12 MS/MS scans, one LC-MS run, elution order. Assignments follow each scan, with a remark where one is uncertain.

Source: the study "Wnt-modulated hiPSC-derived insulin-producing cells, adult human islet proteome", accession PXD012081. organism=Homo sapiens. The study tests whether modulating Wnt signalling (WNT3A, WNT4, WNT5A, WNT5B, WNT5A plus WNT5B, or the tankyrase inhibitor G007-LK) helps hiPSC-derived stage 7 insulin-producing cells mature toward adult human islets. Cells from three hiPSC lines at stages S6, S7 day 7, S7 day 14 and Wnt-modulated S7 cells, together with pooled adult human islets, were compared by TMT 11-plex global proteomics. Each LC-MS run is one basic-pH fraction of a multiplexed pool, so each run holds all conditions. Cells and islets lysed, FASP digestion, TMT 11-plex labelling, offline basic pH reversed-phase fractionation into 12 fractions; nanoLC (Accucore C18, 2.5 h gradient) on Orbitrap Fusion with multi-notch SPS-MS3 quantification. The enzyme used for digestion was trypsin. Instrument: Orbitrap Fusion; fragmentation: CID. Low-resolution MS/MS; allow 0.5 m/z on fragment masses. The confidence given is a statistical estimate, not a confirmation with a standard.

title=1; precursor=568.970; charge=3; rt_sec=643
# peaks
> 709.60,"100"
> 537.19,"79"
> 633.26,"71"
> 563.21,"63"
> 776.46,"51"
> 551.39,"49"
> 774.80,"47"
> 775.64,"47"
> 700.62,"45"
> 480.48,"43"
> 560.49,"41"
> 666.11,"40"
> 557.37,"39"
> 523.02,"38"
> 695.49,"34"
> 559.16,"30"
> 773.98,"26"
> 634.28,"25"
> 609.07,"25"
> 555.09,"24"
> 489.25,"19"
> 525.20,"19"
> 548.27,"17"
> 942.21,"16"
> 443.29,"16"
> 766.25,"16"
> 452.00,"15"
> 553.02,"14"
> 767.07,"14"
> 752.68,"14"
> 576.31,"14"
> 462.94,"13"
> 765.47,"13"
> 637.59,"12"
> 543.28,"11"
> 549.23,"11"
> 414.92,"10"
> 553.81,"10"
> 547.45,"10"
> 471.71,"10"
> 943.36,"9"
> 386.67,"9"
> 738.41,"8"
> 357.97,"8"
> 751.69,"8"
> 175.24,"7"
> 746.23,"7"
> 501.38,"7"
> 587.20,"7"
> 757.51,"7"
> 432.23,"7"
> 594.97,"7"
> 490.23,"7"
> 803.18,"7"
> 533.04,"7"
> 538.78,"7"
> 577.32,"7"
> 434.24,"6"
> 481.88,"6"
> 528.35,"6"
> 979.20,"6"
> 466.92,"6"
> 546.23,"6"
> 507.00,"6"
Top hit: [TMT6plex]-C[Carbamidomethyl]VASNAAGADSLAIR
Certainty: 45%
Competing matches: [TMT6plex]-RYGSAVFRGC[Carbamidomethyl]FR (confidence 15%); anything else (confidence 40%)
Assignments, taking the likeliest candidate:
175.24: y1+
443.29: b7-H2O++
471.71: b8-H2O++
480.48: b8++
489.25: b2+
490.23: b2+ isotope
559.16: y5+
560.49: b3+
563.21: precursor-H2O+++
609.07: y13++
700.62: b13-H2O++
709.60: b13++
766.25: b14++

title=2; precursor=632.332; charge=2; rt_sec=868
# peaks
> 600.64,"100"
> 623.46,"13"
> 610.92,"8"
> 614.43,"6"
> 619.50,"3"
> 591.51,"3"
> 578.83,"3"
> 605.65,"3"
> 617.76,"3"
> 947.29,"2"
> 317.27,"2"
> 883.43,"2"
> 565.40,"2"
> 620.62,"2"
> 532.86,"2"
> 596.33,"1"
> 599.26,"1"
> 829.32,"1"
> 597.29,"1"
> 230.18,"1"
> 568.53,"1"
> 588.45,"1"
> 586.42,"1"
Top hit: [TMT6plex]-SPGTQEM[Oxidation]LR
Certainty: 90%
Bonds covered: 2 of 8 | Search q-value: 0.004 | Species: Homo sapiens
Assignments:
317.27: b1+
623.46: precursor-H2O++
829.32: b6+
947.29: y8+

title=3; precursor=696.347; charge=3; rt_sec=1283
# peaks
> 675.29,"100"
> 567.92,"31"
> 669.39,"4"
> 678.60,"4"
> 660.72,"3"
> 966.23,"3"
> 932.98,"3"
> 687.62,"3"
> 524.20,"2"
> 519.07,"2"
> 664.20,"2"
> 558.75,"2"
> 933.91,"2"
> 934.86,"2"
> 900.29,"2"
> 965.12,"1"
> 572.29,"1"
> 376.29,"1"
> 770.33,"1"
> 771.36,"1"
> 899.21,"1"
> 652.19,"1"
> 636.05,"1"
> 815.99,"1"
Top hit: [TMT6plex]-YC[Carbamidomethyl]NC[Carbamidomethyl]NSSM[Oxidation]PRPVK[TMT6plex]
Certainty: 60%
Competing matches: anything else (confidence 40%)
Assignments: nothing assigned

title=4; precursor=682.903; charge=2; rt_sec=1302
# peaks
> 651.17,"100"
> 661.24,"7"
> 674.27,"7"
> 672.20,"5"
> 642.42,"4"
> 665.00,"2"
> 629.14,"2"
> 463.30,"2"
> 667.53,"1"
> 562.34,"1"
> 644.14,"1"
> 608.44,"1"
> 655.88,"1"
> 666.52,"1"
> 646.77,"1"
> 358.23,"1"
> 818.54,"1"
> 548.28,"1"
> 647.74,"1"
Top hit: [TMT6plex]-QQM[Oxidation]AVVSK[TMT6plex]
Certainty: 90%
Bonds covered: 1 of 7 | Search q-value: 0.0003 | Species: Homo sapiens
Assignments:
661.24: y4+

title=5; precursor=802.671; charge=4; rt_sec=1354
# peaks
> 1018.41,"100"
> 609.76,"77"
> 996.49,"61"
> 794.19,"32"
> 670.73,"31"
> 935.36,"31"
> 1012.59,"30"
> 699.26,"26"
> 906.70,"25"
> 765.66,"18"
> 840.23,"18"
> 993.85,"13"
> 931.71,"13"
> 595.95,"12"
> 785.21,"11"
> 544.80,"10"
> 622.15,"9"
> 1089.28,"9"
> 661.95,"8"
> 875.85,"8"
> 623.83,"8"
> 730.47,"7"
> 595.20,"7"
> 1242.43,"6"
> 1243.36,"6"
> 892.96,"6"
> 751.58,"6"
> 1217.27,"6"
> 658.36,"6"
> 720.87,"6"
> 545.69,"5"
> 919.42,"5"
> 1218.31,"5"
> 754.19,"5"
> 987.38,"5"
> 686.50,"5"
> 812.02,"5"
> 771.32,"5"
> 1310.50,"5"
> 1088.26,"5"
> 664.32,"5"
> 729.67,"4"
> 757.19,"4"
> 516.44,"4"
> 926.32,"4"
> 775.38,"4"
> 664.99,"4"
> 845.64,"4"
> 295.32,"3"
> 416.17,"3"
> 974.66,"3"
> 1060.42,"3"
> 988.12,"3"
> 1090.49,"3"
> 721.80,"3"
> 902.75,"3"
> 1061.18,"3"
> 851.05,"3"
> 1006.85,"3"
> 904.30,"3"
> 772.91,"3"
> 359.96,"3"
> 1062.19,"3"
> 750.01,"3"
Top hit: [TMT6plex]-GESGNK[TMT6plex]GEPGSAGPQGPPGPSGEEGK[TMT6plex]R
Certainty: 99%
Bonds covered: 9 of 26 | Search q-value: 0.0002 | Species: Homo sapiens
Assignments:
416.17: b2+
516.44: b6++
544.80: b7++ or y8++
609.76: b8++
622.15: y10++
670.73: y11++
686.50: b10++
699.26: y12++
765.66: b12++
794.19: b13++
840.23: y15++
906.70: b15++
931.71: y25+++
935.36: b16++
996.49: y19++
1089.28: y21++

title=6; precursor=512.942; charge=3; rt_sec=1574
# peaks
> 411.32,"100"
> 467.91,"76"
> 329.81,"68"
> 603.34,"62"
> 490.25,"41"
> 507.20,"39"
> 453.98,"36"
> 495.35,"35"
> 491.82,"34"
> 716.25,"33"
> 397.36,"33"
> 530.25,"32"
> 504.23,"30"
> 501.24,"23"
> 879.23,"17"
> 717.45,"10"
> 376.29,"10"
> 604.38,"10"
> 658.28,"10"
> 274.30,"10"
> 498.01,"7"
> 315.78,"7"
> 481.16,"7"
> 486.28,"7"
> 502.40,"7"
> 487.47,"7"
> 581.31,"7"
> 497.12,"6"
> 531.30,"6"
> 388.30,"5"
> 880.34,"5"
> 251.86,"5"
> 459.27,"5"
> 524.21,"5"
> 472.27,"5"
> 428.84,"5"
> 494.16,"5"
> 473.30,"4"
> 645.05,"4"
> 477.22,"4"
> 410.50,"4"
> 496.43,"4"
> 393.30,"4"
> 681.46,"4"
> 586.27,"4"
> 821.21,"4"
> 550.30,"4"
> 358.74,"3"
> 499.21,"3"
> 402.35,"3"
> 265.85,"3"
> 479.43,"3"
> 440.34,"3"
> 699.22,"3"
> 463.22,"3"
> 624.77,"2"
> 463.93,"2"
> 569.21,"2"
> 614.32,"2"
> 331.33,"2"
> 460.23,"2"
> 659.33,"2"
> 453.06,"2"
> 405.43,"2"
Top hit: [TMT6plex]-YHQYILNSNR
Certainty: 99%
Bonds covered: 7 of 9 | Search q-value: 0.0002 | Species: Homo sapiens
Assignments:
329.81: b3++
358.74: y6++
376.29: y3+
393.30: b1+
411.32: b4++
440.34: y7++
467.91: b5++
490.25: y4+
504.23: y8++
507.20: precursor-H2O+++
530.25: b2+
531.30: b2+ isotope
603.34: y5+
604.38: y5+ isotope
658.28: b3+
659.33: b3+ isotope
716.25: y6+
717.45: y6+ isotope
879.23: y7+
880.34: y7+ isotope

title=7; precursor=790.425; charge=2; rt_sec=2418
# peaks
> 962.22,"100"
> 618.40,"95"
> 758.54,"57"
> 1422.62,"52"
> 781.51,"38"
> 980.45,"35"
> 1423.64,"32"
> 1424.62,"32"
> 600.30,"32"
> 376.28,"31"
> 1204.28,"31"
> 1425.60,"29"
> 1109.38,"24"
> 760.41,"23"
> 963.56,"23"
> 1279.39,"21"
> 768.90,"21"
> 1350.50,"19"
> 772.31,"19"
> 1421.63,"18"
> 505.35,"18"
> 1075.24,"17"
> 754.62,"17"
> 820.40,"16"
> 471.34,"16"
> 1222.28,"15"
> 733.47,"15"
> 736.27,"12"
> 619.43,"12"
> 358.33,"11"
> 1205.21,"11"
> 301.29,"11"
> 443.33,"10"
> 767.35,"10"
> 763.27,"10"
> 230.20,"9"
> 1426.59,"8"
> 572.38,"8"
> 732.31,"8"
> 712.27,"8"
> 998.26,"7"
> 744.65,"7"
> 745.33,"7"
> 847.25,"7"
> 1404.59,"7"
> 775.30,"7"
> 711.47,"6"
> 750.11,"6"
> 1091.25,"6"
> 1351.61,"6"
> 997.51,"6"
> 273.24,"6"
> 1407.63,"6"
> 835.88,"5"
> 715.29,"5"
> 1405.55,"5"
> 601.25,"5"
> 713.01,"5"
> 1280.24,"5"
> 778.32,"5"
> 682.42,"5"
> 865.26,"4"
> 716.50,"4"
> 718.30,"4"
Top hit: [TMT6plex]-AGLEC[Carbamidomethyl]SDIEK[TMT6plex]
Certainty: 99%
Bonds covered: 8 of 9 | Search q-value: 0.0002 | Species: Homo sapiens
Assignments:
273.24: a1+
301.29: b1+
358.33: b2+ or y1-H2O+
376.28: y1+
443.33: a3+
471.34: b3+
505.35: y2+
572.38: a4+
600.30: b4+
618.40: y3+
619.43: y3+ isotope
715.29: y4-H2O+
732.31: a5+
733.47: y4+
760.41: b5+
781.51: precursor-H2O++
820.40: y5+
847.25: b6+
962.22: b7+
963.56: y6-NH3+
980.45: y6+
1075.24: b8+
1109.38: y7+
1204.28: b9+
1205.21: b9+ isotope
1279.39: y9+
1280.24: y9+ isotope

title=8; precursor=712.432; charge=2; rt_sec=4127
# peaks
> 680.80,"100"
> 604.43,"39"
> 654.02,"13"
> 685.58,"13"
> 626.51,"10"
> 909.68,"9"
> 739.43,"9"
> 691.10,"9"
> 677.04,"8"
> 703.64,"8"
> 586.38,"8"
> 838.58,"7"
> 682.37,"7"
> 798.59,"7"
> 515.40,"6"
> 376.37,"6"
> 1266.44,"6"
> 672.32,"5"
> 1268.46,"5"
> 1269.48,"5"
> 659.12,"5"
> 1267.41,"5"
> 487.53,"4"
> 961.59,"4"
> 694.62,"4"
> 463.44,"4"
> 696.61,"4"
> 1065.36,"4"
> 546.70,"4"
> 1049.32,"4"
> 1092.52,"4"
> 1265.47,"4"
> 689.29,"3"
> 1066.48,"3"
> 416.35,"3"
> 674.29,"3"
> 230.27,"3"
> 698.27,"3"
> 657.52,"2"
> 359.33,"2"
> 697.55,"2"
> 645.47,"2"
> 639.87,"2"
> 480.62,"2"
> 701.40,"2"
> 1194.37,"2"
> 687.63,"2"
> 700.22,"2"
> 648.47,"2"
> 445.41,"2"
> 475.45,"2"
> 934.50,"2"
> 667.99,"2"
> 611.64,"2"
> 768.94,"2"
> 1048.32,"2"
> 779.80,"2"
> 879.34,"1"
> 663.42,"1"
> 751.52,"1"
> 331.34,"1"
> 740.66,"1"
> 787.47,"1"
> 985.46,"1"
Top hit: [TMT6plex]-EGVAVLYSK[TMT6plex]
Certainty: 99%
Bonds covered: 7 of 8 | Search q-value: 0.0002 | Species: Homo sapiens
Assignments:
331.34: a1+
376.37: y1+
416.35: b2+
463.44: y2+
487.53: a3+
515.40: b3+
586.38: b4+
626.51: y3+
657.52: a5+
685.58: b5+
703.64: precursor-H2O++
739.43: y4+
798.59: b6+
838.58: y5+
909.68: y6+
961.59: b7+

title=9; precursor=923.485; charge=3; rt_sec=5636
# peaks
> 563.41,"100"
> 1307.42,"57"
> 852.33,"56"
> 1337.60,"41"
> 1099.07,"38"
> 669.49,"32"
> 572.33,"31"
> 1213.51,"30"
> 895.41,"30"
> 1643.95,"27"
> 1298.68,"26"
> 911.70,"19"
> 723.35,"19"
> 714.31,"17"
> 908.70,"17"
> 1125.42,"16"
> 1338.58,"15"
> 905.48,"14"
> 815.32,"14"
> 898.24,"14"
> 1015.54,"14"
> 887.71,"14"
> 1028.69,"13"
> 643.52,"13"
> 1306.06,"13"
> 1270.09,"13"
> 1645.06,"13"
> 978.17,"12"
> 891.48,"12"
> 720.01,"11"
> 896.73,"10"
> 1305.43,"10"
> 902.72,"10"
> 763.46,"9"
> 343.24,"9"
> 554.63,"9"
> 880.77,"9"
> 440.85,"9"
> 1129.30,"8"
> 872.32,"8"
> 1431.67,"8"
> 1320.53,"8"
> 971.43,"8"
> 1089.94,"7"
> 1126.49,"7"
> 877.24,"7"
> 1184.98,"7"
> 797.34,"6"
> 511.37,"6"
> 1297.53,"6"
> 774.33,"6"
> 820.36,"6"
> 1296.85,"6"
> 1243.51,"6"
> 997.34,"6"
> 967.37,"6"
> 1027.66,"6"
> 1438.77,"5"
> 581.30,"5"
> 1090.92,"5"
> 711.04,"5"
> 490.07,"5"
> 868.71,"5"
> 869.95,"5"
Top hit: [TMT6plex]-IGGDAATTVNNSTPDFGFGGQK[TMT6plex]R
Certainty: 99%
Bonds covered: 14 of 22 | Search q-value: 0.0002 | Species: Homo sapiens
Assignments:
343.24: b1+
490.07: y7++
563.41: y8++
572.33: b4+
643.52: b5+ or y3-NH3+
669.49: y10++
711.04: y11-H2O++
714.31: b6+
720.01: y11++
763.46: y12++
774.33: y5+
797.34: b7-H2O+
815.32: b7+
820.36: y13++
877.24: y14++
1015.54: b9+
1089.94: y19-H2O++
1099.07: y19++
1125.42: y8+
1126.49: y8+ isotope
1184.98: y21++
1213.51: y22++
1243.51: b11+
1297.53: b22++
1320.53: y10-NH3+
1337.60: y10+
1338.58: y10+ isotope
1431.67: b13+
1438.77: y11+
1643.95: b15+
1645.06: b15+ isotope

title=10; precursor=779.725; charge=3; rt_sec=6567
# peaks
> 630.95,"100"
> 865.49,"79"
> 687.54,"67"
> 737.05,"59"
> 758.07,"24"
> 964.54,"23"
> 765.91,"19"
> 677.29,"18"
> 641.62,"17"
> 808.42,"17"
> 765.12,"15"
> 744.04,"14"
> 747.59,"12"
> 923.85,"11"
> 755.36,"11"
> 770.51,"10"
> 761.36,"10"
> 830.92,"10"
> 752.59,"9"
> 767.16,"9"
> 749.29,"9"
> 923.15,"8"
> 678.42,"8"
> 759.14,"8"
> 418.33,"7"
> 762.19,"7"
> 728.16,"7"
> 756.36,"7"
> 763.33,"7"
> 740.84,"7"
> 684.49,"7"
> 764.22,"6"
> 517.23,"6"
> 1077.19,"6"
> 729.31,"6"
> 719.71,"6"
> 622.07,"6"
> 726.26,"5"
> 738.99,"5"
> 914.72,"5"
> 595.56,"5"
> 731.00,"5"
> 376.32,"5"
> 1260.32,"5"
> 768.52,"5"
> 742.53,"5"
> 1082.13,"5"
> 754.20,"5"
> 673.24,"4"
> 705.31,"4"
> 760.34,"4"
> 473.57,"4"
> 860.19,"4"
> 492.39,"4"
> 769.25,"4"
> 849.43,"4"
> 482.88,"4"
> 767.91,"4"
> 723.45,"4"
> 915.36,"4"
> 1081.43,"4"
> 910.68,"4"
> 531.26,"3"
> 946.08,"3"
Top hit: [TMT6plex]-GQLITGM[Oxidation]DQALVGMC[Carbamidomethyl]VNER
Certainty: 99%
Bonds covered: 10 of 18 | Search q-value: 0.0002 | Species: Homo sapiens
Assignments:
418.33: y3+
482.88: y8++
595.56: b9++
630.95: b10++
641.62: b4+
677.29: y5+
678.42: y5+ isotope
687.54: b11++
737.05: b12++
742.53: b5+
765.91: b13++
808.42: y6+
830.92: b14++
865.49: y7+
964.54: y8+
1082.13: b18++

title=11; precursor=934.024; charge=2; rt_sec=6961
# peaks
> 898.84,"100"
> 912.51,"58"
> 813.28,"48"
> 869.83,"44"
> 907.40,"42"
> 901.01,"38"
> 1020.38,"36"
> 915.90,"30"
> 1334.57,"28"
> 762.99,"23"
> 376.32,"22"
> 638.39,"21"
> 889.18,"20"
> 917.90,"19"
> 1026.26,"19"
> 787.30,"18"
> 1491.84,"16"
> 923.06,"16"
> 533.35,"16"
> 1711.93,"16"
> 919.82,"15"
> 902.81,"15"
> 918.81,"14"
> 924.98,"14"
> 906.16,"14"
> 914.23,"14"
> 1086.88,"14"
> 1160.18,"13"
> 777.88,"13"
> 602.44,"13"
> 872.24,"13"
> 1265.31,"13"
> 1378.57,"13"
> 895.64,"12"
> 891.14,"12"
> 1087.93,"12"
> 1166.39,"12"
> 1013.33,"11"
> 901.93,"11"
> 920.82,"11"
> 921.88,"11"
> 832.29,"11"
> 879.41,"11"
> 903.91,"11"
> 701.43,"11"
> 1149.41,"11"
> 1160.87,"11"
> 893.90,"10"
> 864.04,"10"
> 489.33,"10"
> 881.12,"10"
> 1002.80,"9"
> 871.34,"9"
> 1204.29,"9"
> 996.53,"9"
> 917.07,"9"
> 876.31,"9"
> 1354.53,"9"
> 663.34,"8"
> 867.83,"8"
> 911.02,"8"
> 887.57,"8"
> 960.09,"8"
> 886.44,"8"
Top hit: [TMT6plex]-DSTPNQYMVLIK[TMT6plex]
Certainty: 90%
Bonds covered: 5 of 11 | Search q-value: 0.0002 | Species: Homo sapiens
Assignments:
376.32: y1+
489.33: y2+
533.35: b3+
602.44: y3+
701.43: y4+
924.98: precursor-H2O++
1149.41: b8-NH3+
1166.39: b8+
1378.57: b10+
1491.84: b11+

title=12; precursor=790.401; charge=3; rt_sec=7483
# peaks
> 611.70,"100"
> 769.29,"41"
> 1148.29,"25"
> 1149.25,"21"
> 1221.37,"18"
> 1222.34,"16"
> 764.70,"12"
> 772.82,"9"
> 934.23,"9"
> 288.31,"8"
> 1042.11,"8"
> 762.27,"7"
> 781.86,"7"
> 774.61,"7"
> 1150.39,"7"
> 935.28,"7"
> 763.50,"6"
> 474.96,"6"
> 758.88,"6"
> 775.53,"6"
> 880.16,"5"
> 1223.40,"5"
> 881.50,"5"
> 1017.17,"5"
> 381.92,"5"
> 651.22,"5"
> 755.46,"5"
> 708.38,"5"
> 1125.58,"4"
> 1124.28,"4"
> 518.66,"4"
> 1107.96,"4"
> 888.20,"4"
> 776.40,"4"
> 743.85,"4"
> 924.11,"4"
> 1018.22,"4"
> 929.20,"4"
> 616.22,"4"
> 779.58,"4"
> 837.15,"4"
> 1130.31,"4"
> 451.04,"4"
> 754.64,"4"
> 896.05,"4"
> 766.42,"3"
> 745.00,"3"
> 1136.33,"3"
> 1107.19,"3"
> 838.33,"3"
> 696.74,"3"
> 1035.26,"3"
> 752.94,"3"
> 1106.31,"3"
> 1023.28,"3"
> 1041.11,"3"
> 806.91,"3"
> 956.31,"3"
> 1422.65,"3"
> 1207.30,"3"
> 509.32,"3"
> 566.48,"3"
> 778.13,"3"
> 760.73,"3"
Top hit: [TMT6plex]-EM[Oxidation]QQWSIPPFPVSGHDIR
Certainty: 90%
Bonds covered: 5 of 17 | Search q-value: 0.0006 | Species: Homo sapiens
Assignments:
611.70: y11++
762.27: b4+
880.16: y8+
1035.26: b6+
1124.28: y10+
1130.31: b7-H2O+
1148.29: b7+
1149.25: b7+ isotope
1221.37: y11+
1222.34: y11+ isotope